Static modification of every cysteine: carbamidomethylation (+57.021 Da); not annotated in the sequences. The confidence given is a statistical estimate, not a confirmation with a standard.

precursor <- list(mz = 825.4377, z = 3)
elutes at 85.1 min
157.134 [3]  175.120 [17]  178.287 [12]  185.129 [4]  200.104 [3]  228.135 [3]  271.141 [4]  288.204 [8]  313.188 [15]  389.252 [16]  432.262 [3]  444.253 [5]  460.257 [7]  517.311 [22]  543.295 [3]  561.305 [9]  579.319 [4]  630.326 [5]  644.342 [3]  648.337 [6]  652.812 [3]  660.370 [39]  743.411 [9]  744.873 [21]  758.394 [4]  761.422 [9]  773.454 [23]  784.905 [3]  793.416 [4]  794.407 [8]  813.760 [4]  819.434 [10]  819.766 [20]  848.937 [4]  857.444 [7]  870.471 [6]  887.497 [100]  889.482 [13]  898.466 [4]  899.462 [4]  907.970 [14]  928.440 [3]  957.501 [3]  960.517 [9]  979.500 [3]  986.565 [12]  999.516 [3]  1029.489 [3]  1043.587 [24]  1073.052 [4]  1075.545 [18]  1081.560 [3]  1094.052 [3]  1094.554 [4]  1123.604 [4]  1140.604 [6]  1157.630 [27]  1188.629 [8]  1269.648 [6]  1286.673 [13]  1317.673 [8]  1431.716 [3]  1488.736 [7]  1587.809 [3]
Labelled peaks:
175.12 → y1
288.20 → y2
389.25 → y3
517.31 → y4
660.37 → y5
773.45 → y6
887.50 → y7
444.25 → y7(2+)
986.57 → y8
1043.59 → y9
1157.63 → y10
579.32 → y10(2+)
1286.67 → y11
793.42 → y14(2+)
857.44 → y15(2+)
957.50 → y17(2+)
1081.56 → y19(2+)
185.13 → b2
313.19 → b3
460.26 → b4
561.31 → b5
648.34 → b6
761.42 → b7
889.48 → b8
960.52 → b9
1075.55 → b10
1188.63 → b11
1317.67 → b12
1431.72 → b13
1488.74 → b14
1587.81 → b15
870.47 → y7-NH3
1140.60 → y10-NH3
1269.65 → y11-NH3
784.91 → y14-NH3(2+)
848.94 → y15-NH3(2+)
999.52 → y18-NH3(2+)
1073.05 → y19-NH3(2+)
543.30 → b5-H2O
630.33 → b6-H2O
743.41 → b7-H2O
157.13 → a2
432.26 → a4
819.43 → prec-H2O(3+)
819.77 → prec-NH3(3+)
200.10 → internal AQ
228.14 → internal NL
271.14 → internal NGV
Best candidate: LAQFTSLQADLENGVNLE[Methyl]QTIR, 90%
Chemical formula: C107H176N30O37; Intensity explained: 85%; Backbone bonds with an ion: 20 of 21; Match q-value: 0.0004; Protein match: Formate acetyltransferase 1 (pflB, P09373); Measured neutral mass: 2473.291 Da

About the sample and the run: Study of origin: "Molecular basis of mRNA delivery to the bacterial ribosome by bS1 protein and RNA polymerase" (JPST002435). Sample origin: Escherichia coli. Sample details: fraction: peptide SEC fraction 7. Digestion of the proteins employed trypsin. Note that the data were acquired on Orbitrap Fusion Lumos with HCD fragmentation.